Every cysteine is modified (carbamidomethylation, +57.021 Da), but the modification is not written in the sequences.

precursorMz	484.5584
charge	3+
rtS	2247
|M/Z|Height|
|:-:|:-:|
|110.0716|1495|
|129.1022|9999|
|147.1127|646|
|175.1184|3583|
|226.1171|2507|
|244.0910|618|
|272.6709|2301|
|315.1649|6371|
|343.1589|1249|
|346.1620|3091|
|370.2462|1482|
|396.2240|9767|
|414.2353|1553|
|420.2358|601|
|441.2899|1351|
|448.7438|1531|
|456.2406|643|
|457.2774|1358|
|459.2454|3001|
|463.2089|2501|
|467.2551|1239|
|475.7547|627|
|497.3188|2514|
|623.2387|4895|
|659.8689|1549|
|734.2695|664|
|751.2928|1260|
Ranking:
1. AHHLLEQCCQR (confidence 0.99)
Modified residues: only the fixed ones | Formula: C58H94N22O18S2 | Monoisotopic mass: 1450.6558 Da | Error: -1.7 ppm | Intensity explained: 30% | Bonds covered: 6 of 10 | Stretches of unproven order: A1-H3, L5-E6, C9-Q10
Labelled peaks: imm H = 110.07, y1 = 175.12, b3 = 346.16, b4 = 459.25, y3 = 463.21, y4 = 623.24, y5-17 = 734.27, y5 = 751.29

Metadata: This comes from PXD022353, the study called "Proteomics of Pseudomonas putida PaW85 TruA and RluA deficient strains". organism=Pseudomonas putida KT2440. The sample: strain: PaW85 (KT2440 isogenic); material: whole cells; genotype: wild type; medium: M9 glucose + casamino acids; time: mid-log phase. Digestion of the proteins employed trypsin. Instrument for these spectra: LTQ Orbitrap XL.